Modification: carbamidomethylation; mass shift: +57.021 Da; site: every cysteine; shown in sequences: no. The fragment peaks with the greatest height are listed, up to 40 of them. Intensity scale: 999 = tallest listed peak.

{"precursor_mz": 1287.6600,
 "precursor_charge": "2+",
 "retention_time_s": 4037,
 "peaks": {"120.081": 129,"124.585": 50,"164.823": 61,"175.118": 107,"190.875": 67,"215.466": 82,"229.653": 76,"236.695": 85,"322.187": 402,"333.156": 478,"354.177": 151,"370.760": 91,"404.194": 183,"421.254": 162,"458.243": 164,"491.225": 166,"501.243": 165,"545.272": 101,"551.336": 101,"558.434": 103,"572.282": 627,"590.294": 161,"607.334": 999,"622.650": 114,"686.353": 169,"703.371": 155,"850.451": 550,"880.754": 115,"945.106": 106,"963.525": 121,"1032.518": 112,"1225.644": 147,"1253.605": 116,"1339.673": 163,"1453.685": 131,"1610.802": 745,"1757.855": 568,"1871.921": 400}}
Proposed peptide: NAFASVILFGTNNSSSISGVWVFR as its M+1 isotope
ID confidence: 90%
Next best: none in contention
Modified residues: none
Formula: C118H177N31O34
Cleavages seen: 12 of 23
Protein match: Elongation factor 1-gamma (EEF1G, P26641)
Position in protein: 355-378
Species: Homo sapiens
Observed mass: 2573.305 Da (M+1 peak)
Stretches of unproven order: N1-F3, G10-I17, S18-V20
Peak annotations: y_4 (607.334); b_6-H2O (572.282); y_16 (1757.855); y_7 (850.451); b_3 (333.156); y_2 (322.187); b_4 (404.194); b_7-NH3 (686.353); b_5 (491.225); y_3 (421.254); b_6 (590.294); b_7 (703.371); imm(F) (120.081); b_9 (963.525); y_1 (175.118)

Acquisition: The sample was taken from Homo sapiens. Proteolytic enzyme: trypsin. Fragmentation | HCD.